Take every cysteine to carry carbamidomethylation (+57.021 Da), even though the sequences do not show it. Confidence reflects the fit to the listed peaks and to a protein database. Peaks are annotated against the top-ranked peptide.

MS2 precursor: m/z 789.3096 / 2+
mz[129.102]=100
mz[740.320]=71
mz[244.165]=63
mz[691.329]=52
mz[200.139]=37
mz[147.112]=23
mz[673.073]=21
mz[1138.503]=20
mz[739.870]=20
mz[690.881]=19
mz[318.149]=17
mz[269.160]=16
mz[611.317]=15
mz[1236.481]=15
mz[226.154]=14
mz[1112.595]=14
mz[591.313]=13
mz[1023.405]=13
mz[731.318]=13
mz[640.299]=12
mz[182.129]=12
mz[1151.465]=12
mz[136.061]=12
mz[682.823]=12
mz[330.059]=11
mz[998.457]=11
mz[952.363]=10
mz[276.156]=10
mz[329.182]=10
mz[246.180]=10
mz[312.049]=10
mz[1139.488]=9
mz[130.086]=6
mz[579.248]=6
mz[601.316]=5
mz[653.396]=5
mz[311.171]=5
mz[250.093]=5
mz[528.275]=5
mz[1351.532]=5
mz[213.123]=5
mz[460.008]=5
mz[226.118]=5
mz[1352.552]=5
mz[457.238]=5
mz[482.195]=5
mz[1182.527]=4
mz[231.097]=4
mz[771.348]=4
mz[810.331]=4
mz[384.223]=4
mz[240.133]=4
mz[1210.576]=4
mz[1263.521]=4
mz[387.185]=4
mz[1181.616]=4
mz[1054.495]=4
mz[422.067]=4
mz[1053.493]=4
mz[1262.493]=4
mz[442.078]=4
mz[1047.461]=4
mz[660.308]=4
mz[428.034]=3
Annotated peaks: 147.112: y_1; 244.165: y_2; 482.195: y_4; 200.139: b_2; 329.182: b_3; 457.238: b_5; 528.275: b_6; 129.102: y_1-H2O; 130.086: y_1-NH3; 226.154: y_2-H2O; 384.223: y_4-H3PO4; 771.348: y_7-H3PO4; 952.363: y_8-H3PO4; 1023.405: y_9-H3PO4; 1151.465: y_11-H3PO4; 1351.532: y_13-H3PO4; 182.129: b_2-H2O; 311.171: b_3-H2O; 611.317: b_7-H3PO4; 1236.481: b_12-H3PO4; 740.320: precursor-H3PO4 2+
Sequence: KAEGAAT(ph)EEEGT(ph)PK (prob. 0.99)
Modified residues: phosphorylation on T7 and phosphorylation on T12
Formula: C58H98N16O31P2
Mass error: -0.8 ppm
Bond coverage: 7 of 13
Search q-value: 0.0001

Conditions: Organisms in this study: Macaca mulatta and Rattus norvegicus. Recorded for this sample: material: dorsolateral prefrontal cortex; time: 25.3 years of age; age group: aged; extract: heat-stable fraction, TiO2 phosphopeptide enrichment. Digestion enzyme: trypsin. Note that the instrument was Q Exactive.